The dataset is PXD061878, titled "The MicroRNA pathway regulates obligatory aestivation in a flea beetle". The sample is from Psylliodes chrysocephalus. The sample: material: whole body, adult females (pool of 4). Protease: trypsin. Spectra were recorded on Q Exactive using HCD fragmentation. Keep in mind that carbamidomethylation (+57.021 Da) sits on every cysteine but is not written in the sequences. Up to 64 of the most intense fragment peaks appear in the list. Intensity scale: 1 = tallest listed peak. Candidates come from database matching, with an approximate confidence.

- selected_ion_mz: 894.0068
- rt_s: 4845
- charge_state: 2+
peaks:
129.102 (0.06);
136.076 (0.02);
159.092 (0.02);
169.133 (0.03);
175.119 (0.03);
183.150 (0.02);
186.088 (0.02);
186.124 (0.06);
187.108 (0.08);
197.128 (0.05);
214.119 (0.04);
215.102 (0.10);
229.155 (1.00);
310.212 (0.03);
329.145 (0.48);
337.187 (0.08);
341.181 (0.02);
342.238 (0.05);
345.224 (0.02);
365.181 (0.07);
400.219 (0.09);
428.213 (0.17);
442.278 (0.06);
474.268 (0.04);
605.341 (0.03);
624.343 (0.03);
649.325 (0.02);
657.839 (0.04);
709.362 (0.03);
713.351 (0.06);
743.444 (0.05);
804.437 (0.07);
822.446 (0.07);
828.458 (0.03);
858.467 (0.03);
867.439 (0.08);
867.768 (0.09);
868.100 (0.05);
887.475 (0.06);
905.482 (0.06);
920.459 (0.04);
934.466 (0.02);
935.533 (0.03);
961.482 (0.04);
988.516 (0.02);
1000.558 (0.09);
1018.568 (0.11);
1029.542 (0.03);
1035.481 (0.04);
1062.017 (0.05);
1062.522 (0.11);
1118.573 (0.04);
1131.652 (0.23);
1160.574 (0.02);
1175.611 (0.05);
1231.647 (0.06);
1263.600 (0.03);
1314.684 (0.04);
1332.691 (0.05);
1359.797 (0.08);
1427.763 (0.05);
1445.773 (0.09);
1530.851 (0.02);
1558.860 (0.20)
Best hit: DVNVPVIGGHSGVTIIPL [99%]
Mass error: +0.1 ppm | Source protein: Malate dehydrogenase, mitochondrial (PSYICH_LOCUS1346, A0A9P0CJV0) | Residues: 190-207 | Stretches of unproven order: D1-V2, P5-H10, S11-V13
Peak annotations:
- y2, 229.16
- y3, 342.24
- y14, 1359.80
- b2, 215.10
- b3, 329.15
- b4, 428.21
- b10, 988.52
- b13, 1231.65
- b14, 1332.69
- b15, 1445.77
- b16, 1558.86
- b17^2, 828.46
- b14-H2O, 1314.68
- b14-H2O^2, 657.84
- b15-H2O, 1427.76
- a2, 187.11
- a4, 400.22
- internal VP-CO, 169.13
- internal VN-CO, 186.12
- internal VP, 197.13
- internal VN, 214.12
- internal PVI, 310.21